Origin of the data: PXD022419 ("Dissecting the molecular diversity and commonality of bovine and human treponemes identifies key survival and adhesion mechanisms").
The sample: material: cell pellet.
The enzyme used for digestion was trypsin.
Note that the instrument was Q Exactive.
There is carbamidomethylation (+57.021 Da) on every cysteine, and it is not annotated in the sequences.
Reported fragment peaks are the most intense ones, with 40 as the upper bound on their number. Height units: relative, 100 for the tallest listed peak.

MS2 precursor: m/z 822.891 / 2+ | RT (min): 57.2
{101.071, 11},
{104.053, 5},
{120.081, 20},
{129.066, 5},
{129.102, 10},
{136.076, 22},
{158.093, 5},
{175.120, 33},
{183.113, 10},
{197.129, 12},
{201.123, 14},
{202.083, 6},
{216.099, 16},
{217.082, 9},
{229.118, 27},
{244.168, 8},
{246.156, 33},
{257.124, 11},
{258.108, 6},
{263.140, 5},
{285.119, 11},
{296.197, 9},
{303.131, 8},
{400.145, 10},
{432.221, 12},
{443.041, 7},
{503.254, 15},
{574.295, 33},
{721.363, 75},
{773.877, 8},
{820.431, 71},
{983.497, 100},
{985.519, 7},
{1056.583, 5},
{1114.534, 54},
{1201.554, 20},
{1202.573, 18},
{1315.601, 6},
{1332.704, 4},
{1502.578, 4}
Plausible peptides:
1. IDTNSMYVFAAGEAR (confidence 99%)
Modified residues: none | Monoisotopic mass: 1643.7614 Da | Explained intensity: 83% | Backbone bonds with an ion: 12 of 14
Fragment annotation: 983.497 [y9]; 721.363 [y7]; 820.431 [y8]; 1114.534 [y10]; 574.295 [y6]; 175.120 [y1]; 246.156 [y2]; 229.118 [b2]; 136.076 [Y immonium]; 1201.554 [y11]; 120.081 [F immonium]; 216.099 [internal TN]; 503.254 [y5]; 201.123 [a2]; 432.221 [y4]; 285.119 [internal TNS-H2O]; 101.071 [internal AG-CO]; 217.082 [internal DT]; 303.131 [internal TNS]; 1315.601 [y12]; 202.083 [internal NS]; 258.108 [internal AGE]; 104.053 [M immonium]; 129.066 [internal AG]; 263.140 [internal YV]; 158.093 [y1-NH3]